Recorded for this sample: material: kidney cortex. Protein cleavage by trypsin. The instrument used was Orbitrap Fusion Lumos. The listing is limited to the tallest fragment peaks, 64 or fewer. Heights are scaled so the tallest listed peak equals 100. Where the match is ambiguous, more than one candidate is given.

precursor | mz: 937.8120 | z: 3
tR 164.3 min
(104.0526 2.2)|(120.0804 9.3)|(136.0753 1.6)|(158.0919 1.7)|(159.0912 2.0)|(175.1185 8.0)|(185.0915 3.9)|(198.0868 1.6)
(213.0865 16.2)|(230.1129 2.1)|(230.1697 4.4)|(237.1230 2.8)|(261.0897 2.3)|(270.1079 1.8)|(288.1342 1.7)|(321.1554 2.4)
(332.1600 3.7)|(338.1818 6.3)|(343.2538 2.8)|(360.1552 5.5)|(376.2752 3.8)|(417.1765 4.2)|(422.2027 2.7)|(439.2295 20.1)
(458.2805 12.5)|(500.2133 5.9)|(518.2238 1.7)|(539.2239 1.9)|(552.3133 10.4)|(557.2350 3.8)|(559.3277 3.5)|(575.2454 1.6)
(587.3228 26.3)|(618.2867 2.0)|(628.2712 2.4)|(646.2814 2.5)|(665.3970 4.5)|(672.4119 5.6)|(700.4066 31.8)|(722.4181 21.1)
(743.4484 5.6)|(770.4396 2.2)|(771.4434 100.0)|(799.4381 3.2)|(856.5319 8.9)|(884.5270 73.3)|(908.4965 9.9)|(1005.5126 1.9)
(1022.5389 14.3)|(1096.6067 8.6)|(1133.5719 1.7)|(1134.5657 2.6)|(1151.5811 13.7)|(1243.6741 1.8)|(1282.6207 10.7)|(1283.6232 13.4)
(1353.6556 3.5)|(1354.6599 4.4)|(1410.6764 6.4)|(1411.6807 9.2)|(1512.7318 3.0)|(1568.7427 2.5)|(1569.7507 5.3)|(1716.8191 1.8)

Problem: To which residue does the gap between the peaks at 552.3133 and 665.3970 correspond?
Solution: The residue mass of leucine or isoleucine (L/I) is 113.0841, which matches the gap of 113.0837.

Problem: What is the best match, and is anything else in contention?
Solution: (+229.16)-LDEIAIPDFGTGAMENWGLITYR
Confidence: confident
Lower-ranked matches: none in contention

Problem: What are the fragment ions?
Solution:
- immonium M, 104.0526
- immonium F, 120.0804
- immonium Y, 136.0753
- y1-NH3, 158.0919
- immonium W, 159.0912
- y1, 175.1185
- internal-PD-CO, 185.0915
- internal-PD, 213.0865
- internal-TGA, 230.1129
- tag ion, 230.1697
- internal-ME, 261.0897
- y2-NH3, 321.1554
- y2, 338.1818
- b1, 343.2538
- internal-PDF, 360.1552
- internal-PDFG, 417.1765
- y3-NH3, 422.2027
- y3, 439.2295
- b2, 458.2805
- internal-PDFGT, 518.2238
- y4, 552.3133
- a3, 559.3277
- internal-PDFGTG, 575.2454
- b3, 587.3228
- y5, 665.3970
- a4, 672.4119
- b4, 700.4066
- y6, 722.4181
- a5, 743.4484
- b5, 771.4434
- a6, 856.5319
- b6, 884.5270
- y7, 908.4965
- y8-NH3, 1005.5126
- y8, 1022.5389
- b8, 1096.6067
- y9-H2O, 1133.5719
- y9-NH3, 1134.5657
- y9, 1151.5811
- b9, 1243.6741
- y10, 1282.6207
- y10+i, 1283.6232
- y11, 1353.6556
- y11+i, 1354.6599
- y12, 1410.6764
- y12+i, 1411.6807
- y14, 1568.7427

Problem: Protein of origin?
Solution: Aminopeptidase (ENPEP, A0ABI7YXB6), residues 341 to 363.

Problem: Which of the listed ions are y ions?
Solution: y1, y2, y3, y4, y5, y6, y7, y8, y9, y10, y11, y12 and y14.

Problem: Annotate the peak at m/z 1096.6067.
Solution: m/z 1096.6067 is b8: the first 8 residues (LDEIAIPD), charge 1+.

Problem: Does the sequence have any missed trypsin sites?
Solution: It has none.